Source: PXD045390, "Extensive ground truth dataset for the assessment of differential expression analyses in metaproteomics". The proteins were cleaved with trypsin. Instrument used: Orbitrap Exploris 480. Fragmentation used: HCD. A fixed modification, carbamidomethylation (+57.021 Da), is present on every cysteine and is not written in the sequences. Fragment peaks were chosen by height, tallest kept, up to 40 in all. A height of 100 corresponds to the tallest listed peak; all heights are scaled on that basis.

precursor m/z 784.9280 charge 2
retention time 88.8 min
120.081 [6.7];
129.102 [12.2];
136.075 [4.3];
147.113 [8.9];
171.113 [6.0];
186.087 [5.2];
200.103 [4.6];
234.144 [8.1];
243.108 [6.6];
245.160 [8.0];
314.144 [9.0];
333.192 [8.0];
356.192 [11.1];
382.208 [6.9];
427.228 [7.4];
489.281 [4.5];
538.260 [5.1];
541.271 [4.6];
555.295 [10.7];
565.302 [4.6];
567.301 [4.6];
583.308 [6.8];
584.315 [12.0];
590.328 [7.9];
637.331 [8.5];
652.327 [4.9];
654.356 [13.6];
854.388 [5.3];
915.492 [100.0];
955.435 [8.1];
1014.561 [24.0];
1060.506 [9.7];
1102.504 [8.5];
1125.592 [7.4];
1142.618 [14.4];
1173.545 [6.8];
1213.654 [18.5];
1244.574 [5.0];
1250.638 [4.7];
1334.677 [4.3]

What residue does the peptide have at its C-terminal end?
Residue: lysine (K).

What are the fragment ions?
147.113 -> y1 +K; 333.192 -> y2 +W; 489.281 -> y4 +GV; 590.328 -> y5 +T; 915.492 -> y8 +PEV; 1014.561 -> y9 +V; 1142.618 -> y10 +Q; 1213.654 -> y11 +A; 171.113 -> b2 +LG; 356.192 -> b4 +GQ; 427.228 -> b5 +A; 654.356 -> b7 +QV; 129.102 -> y1-H2O; 1125.592 -> y10-NH3; 538.260 -> b6-NH3; 637.331 -> b7-NH3; 186.087 -> internal GQ; 200.103 -> internal QA; 243.108 -> internal GGQ; 314.144 -> internal GGQA; 583.308 -> internal PEVTGV

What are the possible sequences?
1. LGGQAQVPEVTGVWK (confidence 99%)

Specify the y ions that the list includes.
y1, y2, y4, y5, y8, y9, y10 and y11.